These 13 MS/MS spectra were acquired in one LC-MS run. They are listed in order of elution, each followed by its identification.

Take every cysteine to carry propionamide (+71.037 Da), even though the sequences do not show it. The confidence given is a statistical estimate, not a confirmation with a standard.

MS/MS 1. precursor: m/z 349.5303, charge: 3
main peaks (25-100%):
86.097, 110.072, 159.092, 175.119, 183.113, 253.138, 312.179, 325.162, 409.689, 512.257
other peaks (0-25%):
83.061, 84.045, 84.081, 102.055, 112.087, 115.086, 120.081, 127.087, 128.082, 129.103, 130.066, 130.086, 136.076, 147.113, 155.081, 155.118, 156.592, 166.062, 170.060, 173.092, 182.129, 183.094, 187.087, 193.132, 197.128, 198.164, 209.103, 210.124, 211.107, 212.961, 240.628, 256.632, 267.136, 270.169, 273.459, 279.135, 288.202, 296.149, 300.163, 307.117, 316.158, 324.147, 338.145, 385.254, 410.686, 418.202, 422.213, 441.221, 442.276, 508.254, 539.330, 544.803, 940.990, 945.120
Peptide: AEHVAPGPLR
Match confidence: 0.99
Mods: none
Formula: C46H75N15O13
From protein: Proline rich coiled-coil 2C (PRRC2C, G3X6B2)
Residues: 1234-1243
Peak annotations:
y1	175.119
y2	288.202
y3	385.254
y3(2+)	193.132
y4	442.276
y5	539.330
y5(2+)	270.169
b3	338.145
b5	508.254
a2	173.092
imm E-18	84.045
imm L/I	86.097
imm E	102.055
imm H	110.072
imm R-17	112.087

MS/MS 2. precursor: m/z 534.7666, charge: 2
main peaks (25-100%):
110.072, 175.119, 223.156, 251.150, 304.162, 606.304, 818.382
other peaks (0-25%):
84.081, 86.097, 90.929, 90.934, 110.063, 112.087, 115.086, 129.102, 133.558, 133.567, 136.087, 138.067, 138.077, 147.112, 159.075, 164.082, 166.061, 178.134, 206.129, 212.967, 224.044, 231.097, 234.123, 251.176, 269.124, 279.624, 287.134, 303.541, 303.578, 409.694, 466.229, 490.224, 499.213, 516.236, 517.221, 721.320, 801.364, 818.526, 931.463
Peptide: HLPDGSICR
Match confidence: 0.99
Mods: only the fixed ones
Formula: C44H73N15O14S
From protein: Biphenyl hydrolase like (BPHL, F1MFG7)
Residues: 230-238
Peak annotations:
y1	175.119
y5	606.304
y6	721.320
y7	818.382
y7(2+)	409.694
y8	931.463
b2	251.150
y7-17	801.364
a2	223.156
imm L/I	86.097
imm H	110.072
imm R-17	112.087

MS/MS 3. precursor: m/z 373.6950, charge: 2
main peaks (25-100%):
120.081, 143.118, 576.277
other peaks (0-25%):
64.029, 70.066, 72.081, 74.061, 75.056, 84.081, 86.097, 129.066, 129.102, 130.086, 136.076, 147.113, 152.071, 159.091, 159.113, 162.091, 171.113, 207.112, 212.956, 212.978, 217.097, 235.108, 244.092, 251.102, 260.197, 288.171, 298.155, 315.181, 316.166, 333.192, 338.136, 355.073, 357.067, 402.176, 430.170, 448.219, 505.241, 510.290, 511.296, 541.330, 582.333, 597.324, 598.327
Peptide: GIAGDWK
Match confidence: 0.99
Mods: none
Formula: C34H51N9O10
From protein: Sulfotransferase 1B1 (SULT1B1, Q3T0Y3)
Residues: 260-266
Peak annotations:
y1	147.113
y2	333.192
y3	448.219
y4	505.241
y5	576.277
b2	171.113
y1-18	129.102
y1-17	130.086
y2-18	315.181
y2-17	316.166
a2	143.118
int AG	129.066
int AGD	244.092
int AGDW	430.170
imm K-17	84.081
imm L/I	86.097
imm W	159.091

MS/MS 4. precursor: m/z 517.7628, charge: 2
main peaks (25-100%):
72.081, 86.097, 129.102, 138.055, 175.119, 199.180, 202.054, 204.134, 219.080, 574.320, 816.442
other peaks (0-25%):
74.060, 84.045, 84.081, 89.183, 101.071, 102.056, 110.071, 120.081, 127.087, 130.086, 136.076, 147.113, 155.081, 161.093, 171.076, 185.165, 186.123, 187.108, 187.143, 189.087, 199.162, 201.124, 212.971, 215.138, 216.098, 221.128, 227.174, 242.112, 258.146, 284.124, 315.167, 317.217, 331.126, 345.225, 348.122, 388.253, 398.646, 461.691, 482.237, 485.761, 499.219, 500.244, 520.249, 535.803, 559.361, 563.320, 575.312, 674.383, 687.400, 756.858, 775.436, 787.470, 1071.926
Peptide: AM(ox)EIADALGK
Match confidence: 0.99
Mods: oxidation on M2
Formula: C43H75N11O16S
Peak annotations:
y1	147.113
y2	204.134
y3	317.217
y4	388.253
y6	574.320
y7	687.400
y8	816.442
y9(2+)	482.237
b2	219.080
b3	348.122
y1-18	129.102
y1-17	130.086
y2-18	186.123
y2-17	187.108
b2-64	155.081
b3-64	284.124
precursor-64(2+)	485.761
imm E-18	84.045
imm K-17	84.081
imm L/I	86.097
imm E	102.056

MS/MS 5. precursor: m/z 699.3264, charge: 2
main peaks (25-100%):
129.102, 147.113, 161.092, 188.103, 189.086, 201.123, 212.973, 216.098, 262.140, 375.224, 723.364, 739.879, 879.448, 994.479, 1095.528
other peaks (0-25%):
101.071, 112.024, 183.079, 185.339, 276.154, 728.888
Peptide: TSNTDGVNSFLDK
Match confidence: 0.90
Mods: none
Formula: C58H92N16O24
From protein: long-chain-fatty-acid--CoA ligase (SLC27A2, F1MQP2)
Residues: 185-197
Peak annotations:
y1	147.113
y2	262.140
y3	375.224
y6	723.364
y8	879.448
y9	994.479
y10	1095.528
b2	189.086
y1-18	129.102
a2	161.092
int NT-28	188.103
int NT	216.098

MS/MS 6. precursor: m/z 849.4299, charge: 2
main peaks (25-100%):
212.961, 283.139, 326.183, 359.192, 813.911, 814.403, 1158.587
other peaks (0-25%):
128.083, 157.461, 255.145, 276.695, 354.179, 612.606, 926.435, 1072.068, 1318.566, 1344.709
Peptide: APGGASVQNAMLLEPDK
Match confidence: 0.90
Mods: none
Formula: C72H120N20O25S
Peak annotations:
y3	359.192
y10	1158.587
y12	1344.709
y16(2+)	813.911
b4	283.139
b5	354.179
a4	255.145
a5	326.183

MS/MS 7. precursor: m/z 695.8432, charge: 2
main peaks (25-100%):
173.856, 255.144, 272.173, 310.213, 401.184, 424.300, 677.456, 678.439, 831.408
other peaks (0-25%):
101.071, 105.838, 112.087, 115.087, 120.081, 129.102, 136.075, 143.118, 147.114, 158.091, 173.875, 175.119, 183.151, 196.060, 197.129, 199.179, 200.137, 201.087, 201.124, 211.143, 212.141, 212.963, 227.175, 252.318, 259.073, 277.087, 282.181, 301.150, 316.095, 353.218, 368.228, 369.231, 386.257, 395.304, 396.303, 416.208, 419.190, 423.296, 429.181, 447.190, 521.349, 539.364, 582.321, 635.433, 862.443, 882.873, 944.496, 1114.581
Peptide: EM(ox)GIIPSWGGATR
Match confidence: 0.90
Mods: oxidation on M2
Formula: C60H95N17O19S
From protein: Ethylmalonyl-CoA decarboxylase (ECHDC1, Q2HJD5)
Residues: 185-197
Peak annotations:
y1	175.119
y8	831.408
y8(2+)	416.208
y9	944.496
b2	277.087
b4	447.190
y1-17	158.091
b2-18	259.073
b3-18	316.095
b4-18	429.181
imm R-17	112.087

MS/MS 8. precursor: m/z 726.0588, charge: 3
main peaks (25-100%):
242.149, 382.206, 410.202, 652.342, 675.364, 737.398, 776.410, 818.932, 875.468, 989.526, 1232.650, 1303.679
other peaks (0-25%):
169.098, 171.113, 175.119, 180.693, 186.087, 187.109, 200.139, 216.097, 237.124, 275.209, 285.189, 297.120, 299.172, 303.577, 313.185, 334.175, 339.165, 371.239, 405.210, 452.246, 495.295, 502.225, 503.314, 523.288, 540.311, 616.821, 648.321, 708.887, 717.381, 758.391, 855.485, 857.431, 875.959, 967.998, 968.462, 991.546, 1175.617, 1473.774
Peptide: AGLANLYGIAGSVNVTGDEVKK
Match confidence: 0.99
Mods: none
Formula: C95H158N26O32
From protein: Fructose-1,6-bisphosphatase isozyme 2 (FBP2, Q2KJJ9)
Residues: 52-73
Peak annotations:
y2	275.209
y4	503.314
y6	675.364
y7	776.410
y8	875.468
y9	989.526
y11	1175.617
y12	1232.650
y12(2+)	616.821
y13	1303.679
y13(2+)	652.342
y14(2+)	708.887
y15	1473.774
y15(2+)	737.398
y16(2+)	818.932
y19(2+)	967.998
b3	242.149
b4	313.185
b6	540.311
y7-18	758.391
b5-17	410.202
b6-17	523.288
b9-18	855.485
a4	285.189
int GL	171.113
int AN	186.087
int AGS	216.097
int LAN	299.172
int LYG	334.175
int YGIA	405.210

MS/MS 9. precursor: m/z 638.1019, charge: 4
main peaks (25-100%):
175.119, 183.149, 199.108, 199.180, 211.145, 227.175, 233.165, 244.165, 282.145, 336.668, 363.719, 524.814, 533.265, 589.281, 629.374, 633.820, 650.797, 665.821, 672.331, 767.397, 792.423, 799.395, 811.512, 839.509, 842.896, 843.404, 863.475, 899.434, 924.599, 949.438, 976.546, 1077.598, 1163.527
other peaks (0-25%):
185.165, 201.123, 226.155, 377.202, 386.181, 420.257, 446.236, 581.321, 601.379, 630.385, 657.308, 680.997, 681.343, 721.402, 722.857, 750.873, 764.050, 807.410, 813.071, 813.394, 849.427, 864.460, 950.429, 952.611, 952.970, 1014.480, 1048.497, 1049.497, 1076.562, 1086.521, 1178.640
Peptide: YRIPVPILPGLPM(ox)NNHGNYIVR
Match confidence: 0.90
Mods: oxidation on M13
Formula: C117H185N33O29S
From protein: Electron transfer flavoprotein-ubiquinone oxidoreductase, mitochondrial (ETFDH, Q2KIG0)
Residues: 154-175
Peak annotations:
y1	175.119
y6	721.402
y11(2+)	665.821
y13(2+)	750.873
y14(2+)	799.395
y14(3+)	533.265
b5	629.374
b6(2+)	363.719
b7	839.509
b7(2+)	420.257
b8	952.611
b21(3+)	792.423
y11-64(2+)	633.820
y11-17(2+)	657.308
y14-64(2+)	767.397
b11-18(2+)	601.379
a7	811.512
a8	924.599

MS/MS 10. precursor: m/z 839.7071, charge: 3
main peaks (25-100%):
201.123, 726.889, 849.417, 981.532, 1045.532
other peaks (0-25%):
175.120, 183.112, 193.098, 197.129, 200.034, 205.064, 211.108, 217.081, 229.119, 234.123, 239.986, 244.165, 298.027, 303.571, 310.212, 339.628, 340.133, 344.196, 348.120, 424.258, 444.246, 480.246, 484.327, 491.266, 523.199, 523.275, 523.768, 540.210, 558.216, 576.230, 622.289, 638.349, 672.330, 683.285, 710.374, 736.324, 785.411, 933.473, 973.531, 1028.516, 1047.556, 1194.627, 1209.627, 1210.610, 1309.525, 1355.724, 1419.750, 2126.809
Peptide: EVMDTWTNQM(ox)GYPVLNVDNM(ox)K
Match confidence: 0.85
Mods: oxidation on M10 and oxidation on M20
Formula: C107H165N27O37S3
From protein: Glutamyl aminopeptidase (ENPEP, Q32LQ0)
Residues: 535-555
Peak annotations:
y5	622.289
y6	736.324
y7	849.417
y9	1045.532
y9(2+)	523.275
b2	229.119
b5	576.230
b11	1309.525
y3-64	344.196
y6-64	672.330
y9-17	1028.516
b2-18	211.108
b5-18	558.216
a2	201.123
int PVL	310.212
int PVLN	424.258
int PVLNVD	638.349

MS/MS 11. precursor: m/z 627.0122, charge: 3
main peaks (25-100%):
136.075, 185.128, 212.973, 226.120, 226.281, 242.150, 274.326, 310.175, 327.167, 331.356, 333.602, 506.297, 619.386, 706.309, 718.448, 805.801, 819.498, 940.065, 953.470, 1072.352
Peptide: LQPQTTYDITVLPVYK
Match confidence: 0.90
Mods: none
Formula: C88H139N19O26
From protein: Collagen alpha-1(XII) chain (COL12A1, F1N401)
Residues: 1055-1070
Peak annotations:
y2	310.175
y4	506.297
y5	619.386
y6	718.448
y7	819.498
b2	242.150
int QP	226.120
int PQT	327.167
int PQTTYD	706.309
imm Y	136.075

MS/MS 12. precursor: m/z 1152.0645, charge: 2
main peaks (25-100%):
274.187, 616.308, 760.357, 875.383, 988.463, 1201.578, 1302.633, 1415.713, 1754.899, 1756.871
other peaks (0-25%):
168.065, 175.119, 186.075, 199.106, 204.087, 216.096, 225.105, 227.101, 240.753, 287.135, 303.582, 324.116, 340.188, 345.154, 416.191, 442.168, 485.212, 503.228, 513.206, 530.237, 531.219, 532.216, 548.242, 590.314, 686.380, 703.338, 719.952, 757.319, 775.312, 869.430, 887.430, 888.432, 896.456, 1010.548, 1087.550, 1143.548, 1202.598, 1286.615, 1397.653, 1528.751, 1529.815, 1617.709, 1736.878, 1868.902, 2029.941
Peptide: AGASFNPELLTNVLDGSPENTR at M+1
Match confidence: 0.90
Mods: none
Formula: C98H156N28O36
Peak annotations:
y1	175.119
y5	616.308
y6	703.338
y7	760.357
y8	875.383
y9	988.463
y10	1087.550
y11	1201.578
y12	1302.633
y13	1415.713
y16	1754.899
y17	1868.902
b4	287.135
b6	548.242
b9	887.430
y16-18	1736.878
b5-18	416.191
b6-18	530.237
b6-17	531.219
b8-17	757.319
b9-18	869.430
int PE-28	199.106
int TN	216.096
int PE	227.101
int PEL	340.188
b9 isotope	888.432

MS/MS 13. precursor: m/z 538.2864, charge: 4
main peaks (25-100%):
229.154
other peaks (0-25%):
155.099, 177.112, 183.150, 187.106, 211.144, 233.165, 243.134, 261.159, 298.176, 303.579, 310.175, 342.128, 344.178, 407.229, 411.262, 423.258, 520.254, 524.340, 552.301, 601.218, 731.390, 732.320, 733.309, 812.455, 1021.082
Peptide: SPIILGSPEDVTEFLEIYK
Match confidence: 0.90
Mods: none
Formula: C100H156N20O32
Peak annotations:
y2	310.175
y3	423.258
y4	552.301
y6	812.455
b3	298.176
b4	411.262
b5	524.340
int PED	342.128

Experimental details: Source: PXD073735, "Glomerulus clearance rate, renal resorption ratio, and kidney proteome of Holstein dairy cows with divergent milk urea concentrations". Species sampled: Bos taurus. Sample details: strain: German Holstein; material: kidney cortex and medulla; medium: total mixed ration, 15% crude protein. The digest was prepared with trypsin. Spectra were acquired on Q Exactive HF.